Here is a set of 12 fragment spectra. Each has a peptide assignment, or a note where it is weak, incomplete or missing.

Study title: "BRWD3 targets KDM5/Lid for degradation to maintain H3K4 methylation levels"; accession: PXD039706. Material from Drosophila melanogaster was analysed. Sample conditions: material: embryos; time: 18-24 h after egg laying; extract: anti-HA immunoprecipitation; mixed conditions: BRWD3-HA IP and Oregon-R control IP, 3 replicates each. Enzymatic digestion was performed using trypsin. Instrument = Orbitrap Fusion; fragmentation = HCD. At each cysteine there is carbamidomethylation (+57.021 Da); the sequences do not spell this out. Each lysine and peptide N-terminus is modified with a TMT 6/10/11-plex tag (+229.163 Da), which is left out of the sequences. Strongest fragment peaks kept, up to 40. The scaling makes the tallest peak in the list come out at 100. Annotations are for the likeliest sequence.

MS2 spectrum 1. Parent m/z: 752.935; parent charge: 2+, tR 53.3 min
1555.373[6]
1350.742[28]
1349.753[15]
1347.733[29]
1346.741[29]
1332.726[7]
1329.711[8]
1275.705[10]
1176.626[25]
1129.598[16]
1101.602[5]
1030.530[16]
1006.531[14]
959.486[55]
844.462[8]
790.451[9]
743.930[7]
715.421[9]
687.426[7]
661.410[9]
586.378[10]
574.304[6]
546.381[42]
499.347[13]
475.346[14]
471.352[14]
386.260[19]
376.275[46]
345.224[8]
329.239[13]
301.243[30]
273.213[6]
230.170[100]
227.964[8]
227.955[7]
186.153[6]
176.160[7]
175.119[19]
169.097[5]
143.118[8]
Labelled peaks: 376.275 y1 +K; 475.346 y2 +V; 546.381 y3 +A; 661.410 y4 +D; 790.451 y5 +E; 1006.531 y7 +SE; 1176.626 y9 +GL; 329.239 b1 +V; 386.260 b2 +G; 499.347 b3 +L; 586.378 b4 +S; 715.421 b5 +E; 844.462 b6 +E; 959.486 b7 +D; 1030.530 b8 +A; 1129.598 b9 +V; 1101.602 y8-18; 301.243 a1; 471.352 a3; 687.426 a5; 743.930 parent-18^2; 230.170 cleaved tag
Proposed sequence: VGLSEEDAVK, probability 0.99
Elemental formula: C60[13C]8H115N13[15N]2O22
Bonds covered: 9 of 9
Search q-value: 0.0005
From protein: Thioredoxin reductase 1, mitochondrial (Trxr1, P91938)
Precursor neutral mass: 1503.855 Da

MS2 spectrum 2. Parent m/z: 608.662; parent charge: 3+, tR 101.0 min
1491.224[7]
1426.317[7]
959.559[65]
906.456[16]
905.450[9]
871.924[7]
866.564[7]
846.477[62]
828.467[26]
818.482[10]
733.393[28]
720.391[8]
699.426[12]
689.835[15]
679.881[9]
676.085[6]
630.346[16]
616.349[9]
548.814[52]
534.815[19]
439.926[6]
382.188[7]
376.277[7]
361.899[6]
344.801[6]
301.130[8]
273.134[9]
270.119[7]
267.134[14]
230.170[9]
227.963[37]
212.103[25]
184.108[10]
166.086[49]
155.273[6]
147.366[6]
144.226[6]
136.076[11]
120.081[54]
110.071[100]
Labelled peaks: 166.086 y1 +F; 267.134 y2 +T; 733.393 b5; 846.477 b6 +L; 959.559 b7 +L; 548.814 b8^2 +H; 630.346 b9^2 +Y; 679.881 b10^2 +V; 828.467 b6-18; 818.482 a6; 273.134 int(HY-28); 301.130 int(HY); 110.071 immonium H; 120.081 immonium F; 136.076 immonium Y; 230.170 cleaved tag
Proposed sequence: LSSESLLHYVAQTF, probability 0.99
Elemental formula: C81[13C]4H131N18[15N]O25
Bonds covered: 8 of 13
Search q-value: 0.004
From protein: AT02348p (UQCR-C2, Q9VV75)
Precursor neutral mass: 1822.964 Da

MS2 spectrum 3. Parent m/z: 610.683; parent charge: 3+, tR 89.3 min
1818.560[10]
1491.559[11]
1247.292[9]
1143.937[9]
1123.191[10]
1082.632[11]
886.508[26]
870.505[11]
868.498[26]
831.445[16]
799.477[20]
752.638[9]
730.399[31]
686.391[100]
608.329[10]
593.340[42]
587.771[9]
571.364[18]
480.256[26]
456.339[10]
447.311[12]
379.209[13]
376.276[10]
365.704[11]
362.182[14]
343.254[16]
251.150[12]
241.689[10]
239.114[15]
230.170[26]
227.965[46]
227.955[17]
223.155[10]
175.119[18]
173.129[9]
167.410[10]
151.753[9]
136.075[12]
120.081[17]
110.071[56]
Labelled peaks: 175.119 y1 +R; 379.209 y3 +FG; 480.256 y4 +T; 593.340 y5 +L; 730.399 y6 +H; 365.704 y6^2; 831.445 y7 +T; 343.254 b1 +I; 456.339 b2 +L; 571.364 b3 +D; 686.391 b4 +D; 799.477 b5 +I; 886.508 b6 +S; 362.182 y3-17; 868.498 b6-18; 1082.632 b8-18; 223.155 int(HL-28); 239.114 int(TH); 251.150 int(HL); 110.071 immonium H; 120.081 immonium F; 230.170 cleaved tag
Proposed sequence: ILDDISLTHLTFGR, probability 0.99
Elemental formula: C80[13C]4H137N20[15N]O24
Bonds covered: 12 of 13
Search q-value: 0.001
From protein: Prohibitin 1 (Phb1, P24156)
Precursor neutral mass: 1829.027 Da

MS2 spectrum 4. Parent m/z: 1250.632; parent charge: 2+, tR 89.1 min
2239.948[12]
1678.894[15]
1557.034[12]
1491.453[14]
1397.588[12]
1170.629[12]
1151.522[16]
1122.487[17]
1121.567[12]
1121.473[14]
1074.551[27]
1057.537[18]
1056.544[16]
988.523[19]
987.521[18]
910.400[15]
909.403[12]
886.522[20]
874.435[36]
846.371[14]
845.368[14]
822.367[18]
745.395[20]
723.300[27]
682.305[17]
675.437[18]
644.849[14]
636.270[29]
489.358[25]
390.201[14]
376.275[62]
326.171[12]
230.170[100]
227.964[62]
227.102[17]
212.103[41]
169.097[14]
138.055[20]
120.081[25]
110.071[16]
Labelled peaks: 376.275 y1 +K; 489.358 y2 +I; 675.437 y3 +W; 390.201 b1 +C; 636.270 b3 +MD; 723.300 b4 +S; 822.367 b5 +V; 909.403 b6 +S; 1151.522 b8 +LE; 230.170 cleaved tag; 910.400 b6 isotope
Proposed sequence: CMDSVSLETSLENEWIK as its M+1 isotope, probability 0.99
Elemental formula: C102[13C]8H177N23[15N]2O36S2
Bonds covered: 9 of 16
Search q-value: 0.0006
From protein: LD12305p (Dmel\CG4115, Q9VGA3)
Precursor neutral mass: 2499.249 Da (M+1 peak)

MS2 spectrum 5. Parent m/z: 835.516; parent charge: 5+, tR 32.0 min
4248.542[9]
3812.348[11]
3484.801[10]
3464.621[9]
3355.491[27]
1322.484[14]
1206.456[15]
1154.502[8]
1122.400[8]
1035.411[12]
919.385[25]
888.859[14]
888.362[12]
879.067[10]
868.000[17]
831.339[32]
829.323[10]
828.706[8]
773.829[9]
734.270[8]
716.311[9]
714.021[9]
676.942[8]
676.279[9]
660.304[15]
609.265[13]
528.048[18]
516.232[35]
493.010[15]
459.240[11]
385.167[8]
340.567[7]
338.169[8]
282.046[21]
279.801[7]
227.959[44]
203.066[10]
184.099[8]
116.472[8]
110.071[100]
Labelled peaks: 660.304 y5; 919.385 y8 +GSD; 1206.456 y11 +GDD; 459.240 b2 +ND; 516.232 b7^2; 609.265 b9^2 +GE; 716.311 b11^2 +VD; 773.829 b12^2 +D; 831.339 b13^2 +D; 888.362 b14^2 +N; 676.279 b16^3 +HN; 203.066 int(SD); 110.071 immonium H; 888.859 b14^2 isotope
Proposed sequence: NDRDEGDGEVDDDNHNNNDDDHDDGDDGSDNNEQR as its M+1 isotope, probability 0.80
Precursor neutral mass: 4172.544 Da (M+1 peak)

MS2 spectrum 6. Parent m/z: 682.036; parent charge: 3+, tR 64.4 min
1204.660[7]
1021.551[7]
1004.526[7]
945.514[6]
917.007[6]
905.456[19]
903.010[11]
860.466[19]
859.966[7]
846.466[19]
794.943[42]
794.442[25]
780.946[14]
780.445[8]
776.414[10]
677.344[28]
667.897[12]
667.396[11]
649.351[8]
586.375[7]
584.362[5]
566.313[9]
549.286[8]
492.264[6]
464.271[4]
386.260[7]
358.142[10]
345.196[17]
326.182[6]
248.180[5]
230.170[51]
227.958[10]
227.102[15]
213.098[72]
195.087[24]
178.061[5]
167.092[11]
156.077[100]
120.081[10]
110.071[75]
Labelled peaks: 156.077 y1 +H; 213.098 y2 +G; 326.182 y3 +I; 345.196 b1 +D; 492.264 b2 +F; 549.286 b3 +G; 677.344 b4 +Q; 776.414 b5 +V; 905.456 b6 +E; 1004.526 b7 +V; 794.442 b10^2 +KPE; 859.966 b11^2 +M; 195.087 y2-18; 464.271 a2; 649.351 a4; 227.102 int(PE); 358.142 int(PEM); 584.362 int(KPE); 586.375 int(EVK); 110.071 immonium H; 120.081 immonium F; 230.170 cleaved tag; 794.943 b10^2 isotope
Proposed sequence: DFGQVEVKPEMIGH, probability 0.99
Elemental formula: C86[13C]8H148N20[15N]2O26S
Bonds covered: 11 of 13
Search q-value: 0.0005
From protein: 40S ribosomal protein S15 (RpS15, Q7JZW2)
Precursor neutral mass: 2043.086 Da

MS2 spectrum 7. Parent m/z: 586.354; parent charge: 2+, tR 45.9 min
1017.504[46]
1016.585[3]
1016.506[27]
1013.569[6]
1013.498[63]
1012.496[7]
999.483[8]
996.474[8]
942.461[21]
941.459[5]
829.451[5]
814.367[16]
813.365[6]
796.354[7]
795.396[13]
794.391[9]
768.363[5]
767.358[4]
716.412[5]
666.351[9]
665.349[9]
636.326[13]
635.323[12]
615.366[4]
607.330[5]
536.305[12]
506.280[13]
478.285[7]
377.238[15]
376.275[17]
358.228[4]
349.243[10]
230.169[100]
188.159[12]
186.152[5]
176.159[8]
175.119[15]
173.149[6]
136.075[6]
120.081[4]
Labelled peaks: 175.119 y1 +R; 829.451 y8; 615.366 b4; 716.412 b5 +T; 230.169 cleaved tag
Proposed sequence: IASNTPALR, probability 0.80
Precursor neutral mass: 1170.693 Da

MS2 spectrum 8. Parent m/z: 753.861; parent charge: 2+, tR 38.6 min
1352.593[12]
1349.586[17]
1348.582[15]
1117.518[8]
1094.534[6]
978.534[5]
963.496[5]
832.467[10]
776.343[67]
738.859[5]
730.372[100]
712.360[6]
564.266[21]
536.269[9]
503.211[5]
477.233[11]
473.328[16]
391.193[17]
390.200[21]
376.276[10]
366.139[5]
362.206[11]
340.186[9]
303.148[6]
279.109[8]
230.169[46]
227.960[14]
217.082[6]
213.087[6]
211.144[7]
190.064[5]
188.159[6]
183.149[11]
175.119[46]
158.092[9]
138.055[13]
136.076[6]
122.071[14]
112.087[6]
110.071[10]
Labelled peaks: 175.119 y1 +R; 391.193 y3 +SE; 730.372 y6 +PIE; 390.200 b1 +C; 477.233 b2 +S; 564.266 b3 +S; 776.343 b5 +PD; 158.092 y1-17; 503.211 y4-17; 712.360 y6-18; 362.206 a1; 536.269 a3; 183.149 int(PI-28); 211.144 int(PI); 213.087 int(PD); 217.082 int(ES); 340.186 int(PIE); 112.087 immonium R-17; 230.169 cleaved tag
Proposed sequence: CSSPDPIESER as its M+1 isotope, probability 0.99
Elemental formula: C58[13C]4H101N16[15N]O24S
Bonds covered: 6 of 10
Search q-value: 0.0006
Precursor neutral mass: 1505.707 Da (M+1 peak)

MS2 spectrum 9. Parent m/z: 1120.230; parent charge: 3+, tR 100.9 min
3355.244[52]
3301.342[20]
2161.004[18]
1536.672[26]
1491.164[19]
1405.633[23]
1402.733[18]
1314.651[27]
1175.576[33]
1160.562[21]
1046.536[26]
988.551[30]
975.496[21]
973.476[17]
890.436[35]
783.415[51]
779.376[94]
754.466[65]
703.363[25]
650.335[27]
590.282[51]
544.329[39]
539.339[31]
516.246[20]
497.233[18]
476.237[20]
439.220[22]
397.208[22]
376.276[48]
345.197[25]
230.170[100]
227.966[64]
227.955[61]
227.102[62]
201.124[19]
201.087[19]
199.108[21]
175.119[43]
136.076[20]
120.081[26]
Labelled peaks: 376.276 y1 +K; 539.339 y2 +Y; 1160.562 y7; 650.335 b3 +QEY; 779.376 b4 +E; 975.496 b6 +PV; 1046.536 b7 +A; 1175.576 b8 +E; 397.208 int(EPVA); 120.081 immonium F; 136.076 immonium Y; 230.170 cleaved tag
Proposed sequence: QEYEPVAELLPEIQDDVDETEFYK as its M+1 isotope, probability 0.90
Elemental formula: C146[13C]8H231N29[15N]2O52
Bonds covered: 8 of 23
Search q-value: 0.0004
Precursor neutral mass: 3357.668 Da (M+1 peak)

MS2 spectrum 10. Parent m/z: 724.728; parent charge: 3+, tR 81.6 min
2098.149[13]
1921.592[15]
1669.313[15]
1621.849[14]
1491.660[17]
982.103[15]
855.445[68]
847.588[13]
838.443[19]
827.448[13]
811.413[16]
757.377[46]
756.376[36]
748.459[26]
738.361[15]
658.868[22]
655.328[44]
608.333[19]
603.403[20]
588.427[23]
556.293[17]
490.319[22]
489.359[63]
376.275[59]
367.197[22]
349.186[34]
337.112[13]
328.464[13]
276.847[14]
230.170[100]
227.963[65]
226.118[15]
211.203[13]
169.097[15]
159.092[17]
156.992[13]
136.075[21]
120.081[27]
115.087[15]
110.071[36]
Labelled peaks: 376.275 y1 +K; 489.359 y2 +L; 588.427 y3 +V; 748.459 y4 +C; 658.868 y10^2; 655.328 b3 +YFD; 756.376 b4 +T; 855.445 b5 +V; 738.361 b4-18; 827.448 a5; 367.197 int(PPAT); 120.081 immonium F; 136.075 immonium Y; 230.170 cleaved tag; 757.377 b4 isotope
Proposed sequence: YFDTVPPATAMCVLK as its M+1 isotope, probability 0.99
Elemental formula: C94[13C]8H161N19[15N]2O26S2
Bonds covered: 7 of 14
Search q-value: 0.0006
From protein: Splicing factor 3B subunit 3 (Sf3b3, Q9W0M7)
Precursor neutral mass: 2171.162 Da (M+1 peak)

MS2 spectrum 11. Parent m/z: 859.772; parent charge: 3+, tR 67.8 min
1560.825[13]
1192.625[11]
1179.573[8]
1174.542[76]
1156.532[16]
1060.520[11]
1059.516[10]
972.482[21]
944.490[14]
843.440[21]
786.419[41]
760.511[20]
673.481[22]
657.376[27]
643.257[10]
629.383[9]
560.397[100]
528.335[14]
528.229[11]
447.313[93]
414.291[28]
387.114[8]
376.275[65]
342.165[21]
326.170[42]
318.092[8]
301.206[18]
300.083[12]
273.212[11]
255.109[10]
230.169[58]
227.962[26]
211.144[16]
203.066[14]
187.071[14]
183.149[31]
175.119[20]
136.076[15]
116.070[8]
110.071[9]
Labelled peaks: 376.275 y1 +K; 447.313 y2 +A; 560.397 y3 +I; 673.481 y4 +I; 760.511 y5 +S; 1192.625 y9; 301.206 b1 +A; 414.291 b2 +I; 528.335 b3 +N; 657.376 b4 +E; 786.419 b5 +E; 843.440 b6 +G; 972.482 b7 +E; 1059.516 b8 +S; 1174.542 b9 +D; 1156.532 b9-18; 273.212 a1; 629.383 a4; 944.490 a7; 183.149 int(PL-28); 187.071 int(EG); 203.066 int(SD); 211.144 int(PL); 300.083 int(DSD-18); 318.092 int(DSD); 326.170 int(DPL); 528.229 int(PLDSD); 643.257 int(PLDSDD); 230.169 cleaved tag; 1060.520 b8 isotope
Proposed sequence: AINEEGESDPLDSDDSIIAK as its M+1 isotope, probability 0.99
Elemental formula: C103[13C]8H180N24[15N]2O43
Bonds covered: 15 of 19
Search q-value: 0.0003
From protein: Bent, isoform F (bt, D1YSG0)
Precursor neutral mass: 2576.294 Da (M+1 peak)

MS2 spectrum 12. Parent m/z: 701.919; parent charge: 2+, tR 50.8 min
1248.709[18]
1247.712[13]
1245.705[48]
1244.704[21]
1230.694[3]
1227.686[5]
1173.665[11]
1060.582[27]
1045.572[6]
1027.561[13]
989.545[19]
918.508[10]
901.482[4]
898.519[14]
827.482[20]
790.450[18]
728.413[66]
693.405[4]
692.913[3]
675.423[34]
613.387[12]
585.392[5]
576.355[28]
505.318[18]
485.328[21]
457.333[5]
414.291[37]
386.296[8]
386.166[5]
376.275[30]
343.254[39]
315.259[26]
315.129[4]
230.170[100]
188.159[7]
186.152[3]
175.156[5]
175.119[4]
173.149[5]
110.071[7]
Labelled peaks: 376.275 y1 +K; 505.318 y2 +E; 576.355 y3 +A; 675.423 y4 +V; 790.450 y5 +D; 918.508 y6 +Q; 989.545 y7 +A; 1060.582 y8 +A; 343.254 b1 +L; 414.291 b2 +A; 485.328 b3 +A; 613.387 b4 +Q; 728.413 b5 +D; 827.482 b6 +V; 898.519 b7 +A; 1027.561 b8 +E; 901.482 y6-17; 315.259 a1; 386.296 a2; 457.333 a3; 585.392 a4; 692.913 parent-18^2; 693.405 parent-17^2; 315.129 int(AQD); 386.166 int(AAQD); 230.170 cleaved tag
Proposed sequence: LAAQDVAEK, probability 0.99
Elemental formula: C56[13C]8H109N13[15N]2O19
Bonds covered: 8 of 8
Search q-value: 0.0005
From protein: Small ribosomal subunit protein uS11A (RpS14a, C0HKA0)
Precursor neutral mass: 1401.823 Da